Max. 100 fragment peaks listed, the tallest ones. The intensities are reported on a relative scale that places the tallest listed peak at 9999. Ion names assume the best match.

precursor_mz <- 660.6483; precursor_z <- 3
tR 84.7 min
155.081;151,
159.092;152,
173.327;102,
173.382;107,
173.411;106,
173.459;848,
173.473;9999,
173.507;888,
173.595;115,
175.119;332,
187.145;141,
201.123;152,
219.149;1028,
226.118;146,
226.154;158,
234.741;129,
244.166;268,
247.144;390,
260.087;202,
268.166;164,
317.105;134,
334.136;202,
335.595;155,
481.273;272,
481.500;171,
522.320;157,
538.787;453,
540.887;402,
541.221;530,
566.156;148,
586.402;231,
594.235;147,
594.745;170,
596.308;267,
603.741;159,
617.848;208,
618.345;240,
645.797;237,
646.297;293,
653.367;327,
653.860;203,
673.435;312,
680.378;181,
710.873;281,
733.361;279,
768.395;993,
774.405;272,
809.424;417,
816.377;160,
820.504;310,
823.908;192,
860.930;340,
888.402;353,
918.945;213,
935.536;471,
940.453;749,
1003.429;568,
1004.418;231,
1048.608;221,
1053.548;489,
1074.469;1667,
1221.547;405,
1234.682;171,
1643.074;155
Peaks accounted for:
ion	m/z
y1	175.119
b3	260.087
b4	317.105
y5	586.402
y11 2+	617.848
y11 2+ 13C	618.345
y12 2+	653.367
y6	673.435
y13 2+	710.873
y14 2+	768.395
y7	820.504
y15-NH3 2+	823.908
y16 2+	860.930
y8	935.536
y9	1048.608
y11	1234.682
First choice: SGDGQDDAGELDFSGLLKR
Confidence: 0.99
Modified residues: none
Share of listed intensity explained: 16%
Bond coverage: 12 of 18
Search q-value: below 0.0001
Residues whose order the peaks leave open: S1-D3, G9-E10, G15-K18
Likely co-fragmented peptide: GPILMELQTYR, 2+, precursor 660.85. Ions: b2 155.081, b3 268.166, y5 680.378, y7 940.453, y8 1053.548

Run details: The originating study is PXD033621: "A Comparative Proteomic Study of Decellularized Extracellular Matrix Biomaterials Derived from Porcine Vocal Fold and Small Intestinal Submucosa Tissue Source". The sample is from Sus scrofa. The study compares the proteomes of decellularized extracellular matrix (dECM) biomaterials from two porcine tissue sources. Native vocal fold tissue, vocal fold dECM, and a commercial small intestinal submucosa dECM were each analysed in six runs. Proteins were subjected to digestion with trypsin. MS used: Orbitrap Fusion.